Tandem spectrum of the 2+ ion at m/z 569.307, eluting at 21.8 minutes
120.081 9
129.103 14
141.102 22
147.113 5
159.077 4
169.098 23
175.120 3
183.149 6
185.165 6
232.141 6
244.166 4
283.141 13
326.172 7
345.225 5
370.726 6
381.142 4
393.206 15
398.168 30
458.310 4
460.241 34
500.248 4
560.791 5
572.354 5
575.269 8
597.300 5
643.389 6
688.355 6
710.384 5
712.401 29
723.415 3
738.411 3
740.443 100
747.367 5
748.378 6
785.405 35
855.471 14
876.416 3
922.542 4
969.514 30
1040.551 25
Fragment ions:
| m/z | ion |
|---|---|
| 141.102 | a2 |
| 169.098 | b2 |
| 175.120 | y1 |
| 232.141 | y2 |
| 283.141 | b3 |
| 345.225 | y3 |
| 370.726 | y7^2 |
| 381.142 | b4-NH3 |
| 398.168 | b4 |
| 458.310 | y4 |
| 560.791 | precursor-NH3^2 |
| 572.354 | y5 |
| 643.389 | y6 |
| 723.415 | y7-NH3 |
| 740.443 | y7 |
| 855.471 | y8 |
| 969.514 | y9 |
| 1040.551 | y10 |
Assignment: PANDPANLIGR - very high
PTMs: none
Molecular formula: C48H80N16O16
Calculated monoisotopic mass: 1136.5938 Da
Intensity explained: 59%
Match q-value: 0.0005
Organism: Methanococcus maripaludis
Measured neutral mass: 1136.599 Da
Peptide ends: one end was not made by the enzyme
Stretches of unproven order: none

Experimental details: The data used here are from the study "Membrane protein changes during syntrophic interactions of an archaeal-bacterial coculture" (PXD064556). The study's record names Nitratidesulfovibrio vulgaris str. Hildenborough and Methanococcus maripaludis S2. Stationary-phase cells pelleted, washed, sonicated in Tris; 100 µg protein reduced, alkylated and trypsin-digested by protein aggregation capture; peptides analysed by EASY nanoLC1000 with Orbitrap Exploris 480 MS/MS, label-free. Sample details: treatment: monoculture; material: whole cells; medium: CCMA medium, anaerobic, 37 °C; time: stationary phase. The proteins underwent trypsin digestion. Spectra were acquired by HCD fragmentation; the instrument was Orbitrap Exploris 480.